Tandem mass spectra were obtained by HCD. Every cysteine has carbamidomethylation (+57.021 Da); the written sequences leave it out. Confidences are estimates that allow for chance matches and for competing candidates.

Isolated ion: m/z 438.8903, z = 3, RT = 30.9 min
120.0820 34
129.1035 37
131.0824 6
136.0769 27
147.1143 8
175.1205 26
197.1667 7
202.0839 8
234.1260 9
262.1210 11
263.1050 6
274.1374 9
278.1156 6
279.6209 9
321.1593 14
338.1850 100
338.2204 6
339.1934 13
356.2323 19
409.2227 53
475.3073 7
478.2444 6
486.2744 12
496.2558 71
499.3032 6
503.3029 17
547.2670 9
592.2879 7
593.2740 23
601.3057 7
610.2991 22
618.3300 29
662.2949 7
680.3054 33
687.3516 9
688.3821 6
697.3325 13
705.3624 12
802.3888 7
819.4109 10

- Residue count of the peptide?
  Number of residues: 11.

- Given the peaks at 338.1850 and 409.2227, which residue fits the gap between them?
  The difference is 71.0377, which corresponds to alanine (A), residue mass 71.0371.

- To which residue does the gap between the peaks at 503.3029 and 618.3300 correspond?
  Gap of 115.0271 observed, consistent with residue mass 115.0269 for aspartate (D).

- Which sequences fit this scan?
  #1 KINFDSNSAYR - confident

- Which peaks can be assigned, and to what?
  imm(F) (120.0820), imm(Y) (136.0769), y1 (175.1205), int. SN (202.0839), int. NF-CO (234.1260), int. NF (262.1210), int. FD (263.1050), y2-NH3 (321.1593), y2 (338.1850), b3-H2O (338.2204), b3 (356.2323), y3 (409.2227), a4 (475.3073), y4-H2O (478.2444), b4-NH3 (486.2744), y4 (496.2558), b4 (503.3029), y5-H2O (592.2879), y5-NH3 (593.2740), b5-NH3 (601.3057), y5 (610.2991), b5 (618.3300), y6-NH3 (680.3054), b6-H2O (687.3516), y6 (697.3325), b6 (705.3624), b7 (819.4109)

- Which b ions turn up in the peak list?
  b3, b4, b5, b6 and b7.